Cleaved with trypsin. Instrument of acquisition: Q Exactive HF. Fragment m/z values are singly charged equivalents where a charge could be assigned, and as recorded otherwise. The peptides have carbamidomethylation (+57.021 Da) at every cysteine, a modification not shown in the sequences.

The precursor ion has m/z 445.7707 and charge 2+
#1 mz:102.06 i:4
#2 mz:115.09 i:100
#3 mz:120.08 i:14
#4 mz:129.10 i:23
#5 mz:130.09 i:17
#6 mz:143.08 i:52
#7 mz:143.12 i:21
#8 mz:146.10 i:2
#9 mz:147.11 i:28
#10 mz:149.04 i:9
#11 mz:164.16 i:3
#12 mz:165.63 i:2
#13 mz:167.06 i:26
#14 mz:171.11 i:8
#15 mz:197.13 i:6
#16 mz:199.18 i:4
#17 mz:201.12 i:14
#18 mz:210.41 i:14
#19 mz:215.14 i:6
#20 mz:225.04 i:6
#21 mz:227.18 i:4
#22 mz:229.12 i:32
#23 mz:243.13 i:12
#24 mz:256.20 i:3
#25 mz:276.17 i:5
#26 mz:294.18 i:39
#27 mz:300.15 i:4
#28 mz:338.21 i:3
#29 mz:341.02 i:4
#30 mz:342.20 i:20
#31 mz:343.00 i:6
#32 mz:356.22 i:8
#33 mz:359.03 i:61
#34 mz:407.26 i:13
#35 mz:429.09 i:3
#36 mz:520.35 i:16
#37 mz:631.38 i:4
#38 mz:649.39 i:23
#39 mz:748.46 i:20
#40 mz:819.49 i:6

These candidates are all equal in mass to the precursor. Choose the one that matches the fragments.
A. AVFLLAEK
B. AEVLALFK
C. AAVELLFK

Chosen: C (AAVELLFK).

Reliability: secure
Annotation: 102.06: immonium E, 115.09: a2, 120.08: immonium F, 129.10: y1-H2O, 130.09: y1-NH3, 143.08: b2, 143.12: AV-CO internal, 147.11: y1, 171.11: AV internal, 199.18: LL-CO internal, 201.12: VE-CO internal, 215.14: EL-CO internal, 227.18: LL internal, 229.12: VE internal, 243.13: EL internal, 276.17: y2-H2O, 294.18: y2, 300.15: AVE internal, 338.21: ELL-H2O internal, 342.20: VEL internal, 356.22: ELL internal, 407.26: y3, 520.35: y4, 631.38: y5-H2O, 649.39: y5, 748.46: y6, 819.49: y7